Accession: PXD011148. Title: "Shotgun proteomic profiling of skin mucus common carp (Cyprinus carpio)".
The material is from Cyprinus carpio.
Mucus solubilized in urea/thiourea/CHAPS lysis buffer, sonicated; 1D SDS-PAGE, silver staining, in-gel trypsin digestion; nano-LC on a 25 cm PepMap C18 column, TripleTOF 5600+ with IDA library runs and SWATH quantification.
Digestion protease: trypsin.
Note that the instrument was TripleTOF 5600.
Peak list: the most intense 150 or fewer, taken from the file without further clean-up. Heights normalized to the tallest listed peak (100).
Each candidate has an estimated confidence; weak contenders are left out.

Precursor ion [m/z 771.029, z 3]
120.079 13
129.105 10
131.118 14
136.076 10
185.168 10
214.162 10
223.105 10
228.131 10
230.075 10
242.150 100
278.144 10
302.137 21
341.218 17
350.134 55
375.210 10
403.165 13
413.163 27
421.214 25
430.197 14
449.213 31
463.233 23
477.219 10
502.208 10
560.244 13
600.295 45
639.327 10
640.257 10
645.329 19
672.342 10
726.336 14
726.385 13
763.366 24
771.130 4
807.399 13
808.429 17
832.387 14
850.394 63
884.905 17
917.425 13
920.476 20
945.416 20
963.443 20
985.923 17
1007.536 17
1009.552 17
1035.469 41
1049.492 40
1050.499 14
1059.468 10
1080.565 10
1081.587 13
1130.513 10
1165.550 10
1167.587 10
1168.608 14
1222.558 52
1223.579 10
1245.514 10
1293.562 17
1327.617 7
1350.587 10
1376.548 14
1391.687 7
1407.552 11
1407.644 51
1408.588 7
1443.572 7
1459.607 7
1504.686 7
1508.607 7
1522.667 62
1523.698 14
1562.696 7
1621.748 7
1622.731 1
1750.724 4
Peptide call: LQVSDFVDGGAGDSLSYHNAMK (confidence 0.99)
Elemental formula: C99H151N27O35S | Theoretical neutral mass: 2310.0587 Da | Matched intensity: 50% | Bonds covered: 13 of 21 | Order taken from the database: L1-Q2, S4-D5, G10-A11, D13-L15, N19-K22
Fragment assignments: 120.08 [Imm-F]; 136.08 [Imm-Y]; 242.15 [b2]; 302.14 [int. VSD]; 341.22 [b3]; 350.13 [int. SDF]; 430.20 [int. QVSD]; 463.23 [y4]; 502.21 [int. SYHN]; 600.30 [y5]; 672.34 [b6-H2O]; 763.37 [y6]; 832.39 [y7-H2O]; 850.39 [y7]; 884.91 [y17^2]; 985.92 [y19^2]; 1035.47 [y20^2]; 1165.55 [y10]; 1222.56 [y11]; 1350.59 [y13]; 1407.64 [y14]; 1522.67 [y15]; 1621.75 [y16]